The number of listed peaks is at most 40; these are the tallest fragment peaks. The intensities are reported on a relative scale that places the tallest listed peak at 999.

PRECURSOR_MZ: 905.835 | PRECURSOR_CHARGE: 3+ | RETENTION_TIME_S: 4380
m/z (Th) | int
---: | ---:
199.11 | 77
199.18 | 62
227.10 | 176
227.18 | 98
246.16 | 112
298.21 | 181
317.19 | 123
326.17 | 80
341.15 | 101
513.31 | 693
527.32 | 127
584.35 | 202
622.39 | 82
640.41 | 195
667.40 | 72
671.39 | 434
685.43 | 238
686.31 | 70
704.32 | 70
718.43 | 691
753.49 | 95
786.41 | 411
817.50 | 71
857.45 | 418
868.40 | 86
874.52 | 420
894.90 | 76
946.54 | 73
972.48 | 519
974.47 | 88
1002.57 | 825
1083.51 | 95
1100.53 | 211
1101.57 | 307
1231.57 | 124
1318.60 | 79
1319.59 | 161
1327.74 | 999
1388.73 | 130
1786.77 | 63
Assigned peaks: y13 (1327.74), y10 (1002.57), y6 (718.43), y8 (874.52), b17 2+ (857.45), b7 (685.43), internal PE (227.10), b14 (1388.73), y2 (246.16), internal PEV (326.17), internal TP (199.11), b7-H2O (667.40), y7 (817.50)
Match: AKVTSVVPMSSSLTPEVGAGVPIYVAR
Est. probability: 0.90
Modified residues: none | Bond coverage: 7 of 26 | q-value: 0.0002 | Taxon: Sordaria macrospora
Likely interfering peptide: LLALTGAISAGPGADASM(ox)QDADSAPVAAR [z=3] - b2 (227.18), b3 (298.21), y3 (317.19), y5 (513.31), y6 (584.35), b7 (640.41), y7 (671.39), b8 (753.49), y8 (786.41), y10 (972.48), y11 (1100.53)

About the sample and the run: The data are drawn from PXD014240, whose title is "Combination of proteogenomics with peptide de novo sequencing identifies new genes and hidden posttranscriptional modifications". The sample derives from Sordaria macrospora. Sample details: strain: R19027 (wild type); genotype: wild type; genome: PRJNA391581; material: mycelium; time: 7 days; medium: BMM liquid medium; method: trypsin digestion, pH 8. The proteins had been digested by trypsin.